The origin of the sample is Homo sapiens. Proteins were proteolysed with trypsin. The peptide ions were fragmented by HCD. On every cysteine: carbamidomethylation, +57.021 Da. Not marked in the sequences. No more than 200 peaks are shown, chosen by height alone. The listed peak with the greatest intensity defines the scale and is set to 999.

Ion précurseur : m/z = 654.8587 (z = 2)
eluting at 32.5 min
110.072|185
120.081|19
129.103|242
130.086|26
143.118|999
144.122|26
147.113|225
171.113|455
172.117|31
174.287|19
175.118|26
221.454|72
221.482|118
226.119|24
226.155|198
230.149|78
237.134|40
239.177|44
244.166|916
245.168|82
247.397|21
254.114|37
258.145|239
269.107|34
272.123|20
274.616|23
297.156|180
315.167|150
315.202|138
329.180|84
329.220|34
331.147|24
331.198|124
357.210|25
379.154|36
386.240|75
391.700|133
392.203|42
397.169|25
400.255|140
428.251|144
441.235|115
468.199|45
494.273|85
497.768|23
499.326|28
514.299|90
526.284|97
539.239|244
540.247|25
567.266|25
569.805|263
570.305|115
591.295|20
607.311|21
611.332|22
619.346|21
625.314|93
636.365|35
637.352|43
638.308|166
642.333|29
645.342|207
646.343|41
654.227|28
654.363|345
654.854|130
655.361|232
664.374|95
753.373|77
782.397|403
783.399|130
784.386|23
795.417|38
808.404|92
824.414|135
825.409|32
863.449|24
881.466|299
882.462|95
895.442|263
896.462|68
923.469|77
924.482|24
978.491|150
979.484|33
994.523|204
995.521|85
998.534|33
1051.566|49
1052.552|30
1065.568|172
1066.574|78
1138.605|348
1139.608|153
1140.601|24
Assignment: AVSGIVHMQAAPK (0.99)
Mods: none; Theoretical neutral mass: 1307.7020 Da; Precursor mass error: +0.7 ppm; Explained intensity: 72%; Order taken from the database: none
Interpreted peaks: immonium H = 110.07; y1-H2O = 129.10; y1-NH3 = 130.09; a2 = 143.12; a2 isotope = 144.12; y1 = 147.11; b2 = 171.11; b2 isotope = 172.12; y2-H2O = 226.16; a3 = 230.15; int VH = 237.13; y2 = 244.17; y2 isotope = 245.17; b3 = 258.15; int HM = 269.11; b4-H2O = 297.16; b4 = 315.17; y3 = 315.20; y4 = 386.24; y7^2 = 391.70; y7^2 isotope = 392.20; a5 = 400.26; b5 = 428.25; y8^2 = 441.24; int HMQA = 468.20; b10^2 = 497.77; y5 = 514.30; y10^2 = 526.28; y11^2 = 569.81; y11^2 isotope = 570.31; y12^2 = 619.35; y6 = 645.34; y6 isotope = 646.34; p^2 = 654.85; b7 = 664.37; y7 = 782.40; y7 isotope = 783.40; b8 = 795.42; y8 = 881.47; y8 isotope = 882.46; b9 = 923.47; b10 = 994.52; b10 isotope = 995.52; y10 = 1051.57; b11 = 1065.57; b11 isotope = 1066.57; y11 = 1138.61; y11 isotope = 1139.61